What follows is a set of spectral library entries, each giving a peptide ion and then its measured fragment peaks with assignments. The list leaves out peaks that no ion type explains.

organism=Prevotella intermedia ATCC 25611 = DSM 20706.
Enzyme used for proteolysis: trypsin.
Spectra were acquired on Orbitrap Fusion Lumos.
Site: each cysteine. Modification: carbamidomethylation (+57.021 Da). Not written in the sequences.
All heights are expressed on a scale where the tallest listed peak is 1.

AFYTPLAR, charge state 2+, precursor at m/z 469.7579
```
m/z 86.096; I 0.272; ion imm. L/I
m/z 112.087; I 0.043; ion imm. R-NH3
m/z 120.080; I 1.000; ion imm. F
m/z 136.075; I 0.696; ion imm. Y
m/z 175.119; I 0.250; ion y1
m/z 191.118; I 0.930; ion a2
m/z 219.113; I 0.351; ion b2
m/z 228.650; I 0.163; ion y4^2
m/z 237.123; I 0.107; ion int. YT-CO
m/z 265.117; I 0.100; ion int. YT
m/z 439.267; I 0.162; ion y4-NH3
m/z 456.293; I 0.792; ion y4
m/z 557.341; I 0.457; ion y5
m/z 702.393; I 0.183; ion y6-H2O
m/z 720.404; I 0.900; ion y6
```
Match confidence: high

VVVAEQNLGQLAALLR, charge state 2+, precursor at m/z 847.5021
```
m/z 143.118; I 0.057; ion int. VA-CO
m/z 171.113; I 0.138; ion int. VA
m/z 171.149; I 0.406; ion a2
m/z 175.119; I 0.187; ion y1
m/z 199.144; I 0.819; ion b2
m/z 201.087; I 0.104; ion int. AE
m/z 240.097; I 0.047; ion int. EQ-H2O
m/z 243.109; I 0.046; ion int. QN
m/z 258.108; I 0.057; ion int. EQ
m/z 270.181; I 0.094; ion int. VVA
m/z 288.203; I 0.133; ion y2
m/z 298.212; I 0.308; ion b3
m/z 299.171; I 0.035; ion int. LGQ
m/z 300.155; I 0.148; ion int. VAE
m/z 329.145; I 0.076; ion int. AEQ
m/z 341.254; I 0.034; ion a4
m/z 369.249; I 0.132; ion b4
m/z 399.224; I 0.113; ion int. VVAE
m/z 401.287; I 0.151; ion y3
m/z 428.214; I 0.057; ion int. VAEQ
m/z 443.188; I 0.033; ion int. AEQN
m/z 472.324; I 0.204; ion y4
m/z 498.292; I 0.051; ion b5
m/z 543.361; I 0.236; ion y5
m/z 626.353; I 0.043; ion b6
m/z 656.445; I 0.204; ion y6
m/z 784.502; I 0.125; ion y7
m/z 824.498; I 0.035; ion y8-NH3
m/z 841.524; I 1.000; ion y8
m/z 853.476; I 0.038; ion b8
m/z 954.607; I 0.391; ion y9
m/z 1051.624; I 0.055; ion y10-NH3
m/z 1068.650; I 0.540; ion y10
m/z 1133.630; I 0.060; ion b11-H2O
m/z 1179.683; I 0.142; ion y11-NH3
m/z 1196.708; I 0.463; ion y11
m/z 1307.739; I 0.035; ion y12-H2O
m/z 1308.731; I 0.060; ion y12-NH3
m/z 1309.729; I 0.065; ion y12-NH3 isotope
m/z 1325.750; I 0.376; ion y12
m/z 1379.763; I 0.072; ion y13-NH3
m/z 1396.787; I 0.441; ion y13
m/z 1495.854; I 0.156; ion y14
```
Match confidence: high

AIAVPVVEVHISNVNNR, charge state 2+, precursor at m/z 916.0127
```
m/z 110.071; I 0.028; ion imm. H
m/z 143.118; I 0.068; ion int. AV-CO
m/z 157.133; I 0.099; ion a2
m/z 169.133; I 0.062; ion int. VP-CO
m/z 171.113; I 0.025; ion int. AV
m/z 175.118; I 0.093; ion y1
m/z 185.128; I 0.390; ion b2
m/z 197.128; I 0.103; ion int. VP
m/z 237.134; I 0.051; ion int. VH
m/z 251.150; I 0.024; ion int. HI
m/z 256.165; I 0.712; ion b3
m/z 296.197; I 0.062; ion int. VPV
m/z 327.240; I 0.064; ion a4
m/z 328.187; I 0.039; ion int. VVE
m/z 355.233; I 0.064; ion b4
m/z 386.178; I 0.023; ion y3-NH3
m/z 425.239; I 0.139; ion int. PVVE
m/z 452.286; I 0.030; ion b5
m/z 477.249; I 0.030; ion y8^2
m/z 524.308; I 0.045; ion int. PVVEV
m/z 526.783; I 0.043; ion y9^2
m/z 616.317; I 0.026; ion y5
m/z 640.839; I 0.050; ion y11^2
m/z 661.368; I 0.065; ion int. PVVEVH
m/z 686.319; I 0.024; ion y6-NH3
m/z 703.349; I 0.171; ion y6
m/z 730.386; I 0.038; ion y13-NH3^2
m/z 738.900; I 0.220; ion y13^2
m/z 816.432; I 0.153; ion y7
m/z 953.490; I 0.294; ion y8
m/z 1052.559; I 0.127; ion y9
m/z 1181.601; I 0.165; ion y10
m/z 1280.668; I 0.123; ion y11
m/z 1379.729; I 0.040; ion y12
m/z 1459.757; I 0.086; ion y13-NH3
m/z 1476.790; I 1.000; ion y13
```
Match confidence: high